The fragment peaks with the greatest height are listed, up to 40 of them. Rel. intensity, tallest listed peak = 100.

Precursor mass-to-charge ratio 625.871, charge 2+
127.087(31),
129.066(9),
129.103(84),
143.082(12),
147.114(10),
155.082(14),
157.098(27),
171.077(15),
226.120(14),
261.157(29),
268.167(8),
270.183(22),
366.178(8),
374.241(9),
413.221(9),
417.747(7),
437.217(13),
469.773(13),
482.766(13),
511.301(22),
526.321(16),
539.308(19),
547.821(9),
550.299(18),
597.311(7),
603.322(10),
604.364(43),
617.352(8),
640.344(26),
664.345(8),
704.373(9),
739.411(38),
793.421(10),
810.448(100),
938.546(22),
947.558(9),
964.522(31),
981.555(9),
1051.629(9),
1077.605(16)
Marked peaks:
y1	147.114
y2	261.157
y3	374.241
y4	511.301
y5	640.344
y6	739.411
y7	810.448
y8	981.555
y9(2+)	547.821
b2	157.098
b3	270.183
y7-NH3	793.421
y8-NH3	964.522
y8-NH3(2+)	482.766
y9-NH3	1077.605
y9-NH3(2+)	539.308
a2	129.103
p-NH3(2+)	617.352
int VEH	366.178
int AVEH	437.217
Likeliest peptide: GVLK(carb)AVEHINK
Assignment confidence: 85%
Modifications: carbamylation on K4; Chemical formula: C55H95N17O16; Theoretical neutral mass: 1249.7143 Da; Explained intensity: 64%; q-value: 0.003; Source protein: Beta-enolase (ENO3, A0ABM5EJR9); Position in protein: 61-71; Protein's organism: Pogona vitticeps; Residues the ladder does not order: G1-V2

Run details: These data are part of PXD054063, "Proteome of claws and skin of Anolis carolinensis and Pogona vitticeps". The study covers Anolis carolinensis and Pogona vitticeps. Sample conditions: material: back skin. The proteins underwent trypsin digestion. Instrument = Orbitrap Exploris 480; fragmentation = HCD.